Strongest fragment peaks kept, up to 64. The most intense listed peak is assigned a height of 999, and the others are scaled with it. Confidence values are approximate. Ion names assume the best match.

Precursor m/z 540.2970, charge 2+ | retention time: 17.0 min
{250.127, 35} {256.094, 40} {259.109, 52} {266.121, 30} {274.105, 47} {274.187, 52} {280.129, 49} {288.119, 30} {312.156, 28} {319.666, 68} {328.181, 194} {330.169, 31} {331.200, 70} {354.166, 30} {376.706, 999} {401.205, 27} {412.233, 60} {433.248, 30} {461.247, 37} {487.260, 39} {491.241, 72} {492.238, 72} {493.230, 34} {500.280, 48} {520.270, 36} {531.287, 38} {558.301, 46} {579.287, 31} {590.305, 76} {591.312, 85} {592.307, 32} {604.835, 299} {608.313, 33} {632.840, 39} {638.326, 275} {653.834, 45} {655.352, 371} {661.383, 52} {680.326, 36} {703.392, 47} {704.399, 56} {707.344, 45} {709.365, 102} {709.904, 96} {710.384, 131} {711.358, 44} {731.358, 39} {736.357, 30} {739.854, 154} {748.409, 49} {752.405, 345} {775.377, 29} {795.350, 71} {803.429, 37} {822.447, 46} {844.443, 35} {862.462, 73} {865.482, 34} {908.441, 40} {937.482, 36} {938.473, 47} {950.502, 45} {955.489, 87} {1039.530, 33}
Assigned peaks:
376.706,y8^2+
655.352,y7
752.405,y8
638.326,y7-17
328.181,b3
319.666,y7-17^2+
412.233,y4-18
558.301,y6
487.260,y5
531.287,precursor-18^2+
865.482,y9
433.248,y9^2+
Best hit: VDLPPAGASPR
Chance of being right: 99%
Chemical formula: C47H78N14O15
Theoretical neutral mass: 1078.5771 Da
Matched intensity: 46%
Bonds covered: 5 of 10
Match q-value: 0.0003
Protein's organism: Myxococcus xanthus
Precursor neutral mass: 1078.579 Da

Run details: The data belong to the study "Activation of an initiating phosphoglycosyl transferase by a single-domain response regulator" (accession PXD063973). Sample from Myxococcus xanthus DK 1622. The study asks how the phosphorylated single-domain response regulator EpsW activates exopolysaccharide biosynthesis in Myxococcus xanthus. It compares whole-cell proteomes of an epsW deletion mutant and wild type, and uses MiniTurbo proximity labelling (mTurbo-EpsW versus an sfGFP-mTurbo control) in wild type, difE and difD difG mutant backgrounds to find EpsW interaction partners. The sample: strain: DK1622 background; material: cells. The enzyme used for digestion was trypsin. Measured on Orbitrap Exploris 480 (HCD).